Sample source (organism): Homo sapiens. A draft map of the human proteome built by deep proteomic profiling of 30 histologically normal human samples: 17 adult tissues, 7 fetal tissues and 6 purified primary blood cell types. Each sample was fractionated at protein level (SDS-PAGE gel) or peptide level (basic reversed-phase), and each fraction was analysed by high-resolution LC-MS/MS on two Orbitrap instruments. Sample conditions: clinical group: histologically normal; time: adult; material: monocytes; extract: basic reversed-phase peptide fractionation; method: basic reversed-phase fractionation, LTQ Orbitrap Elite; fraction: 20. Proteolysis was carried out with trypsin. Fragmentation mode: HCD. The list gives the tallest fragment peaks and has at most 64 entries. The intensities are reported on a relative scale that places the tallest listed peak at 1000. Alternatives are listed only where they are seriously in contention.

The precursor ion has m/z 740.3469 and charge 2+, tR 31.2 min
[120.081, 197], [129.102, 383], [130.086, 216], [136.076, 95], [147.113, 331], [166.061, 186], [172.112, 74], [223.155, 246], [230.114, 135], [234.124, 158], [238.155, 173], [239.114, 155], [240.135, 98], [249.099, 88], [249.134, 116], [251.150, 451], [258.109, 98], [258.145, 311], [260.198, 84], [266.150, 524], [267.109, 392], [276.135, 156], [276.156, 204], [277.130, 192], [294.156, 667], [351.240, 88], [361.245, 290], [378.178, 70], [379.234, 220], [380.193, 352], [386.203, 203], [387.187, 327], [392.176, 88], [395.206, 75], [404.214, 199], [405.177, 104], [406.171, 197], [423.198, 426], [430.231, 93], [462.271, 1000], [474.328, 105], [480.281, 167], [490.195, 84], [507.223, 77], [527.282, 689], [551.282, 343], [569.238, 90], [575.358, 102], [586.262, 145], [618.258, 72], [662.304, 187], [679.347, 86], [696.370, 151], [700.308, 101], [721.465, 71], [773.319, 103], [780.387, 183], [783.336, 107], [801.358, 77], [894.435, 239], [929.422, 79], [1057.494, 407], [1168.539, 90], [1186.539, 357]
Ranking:
1) [+43.0058]-LHEYNTQFQEK | confident, 99%
Elemental formula: C65H94N18O22; Mass error: +0.2 ppm; Intensity explained: 53%; Bond coverage: 10 of 10; Protein's organism: Homo sapiens; Measured neutral mass: 1478.679 Da
Labelled peaks: b2 294.156; b3 423.198; y8 1057.494; internal-HE 267.109; a1 129.102; y9 1186.539; y4 551.282; y1 147.113; y3-NH3 387.187; y2-H2O 258.145; y7 894.435; y1-NH3 130.086; y2 276.156; y3-H2O 386.203; y3 404.214; immonium F 120.081; y10^2 662.304; y6 780.387; internal-QF 276.135; internal-HE-CO 239.114; b4 586.262; internal-TQ 230.114; b6-H2O 783.336; internal-FQE 405.177; b5 700.308; internal-QE 258.109; immonium Y 136.076; y9-H2O 1168.539; internal-HE-H2O 249.099; b6-H2O^2 392.176; y5 679.347; b6 801.358; internal-YNTQ 507.223; a3 395.206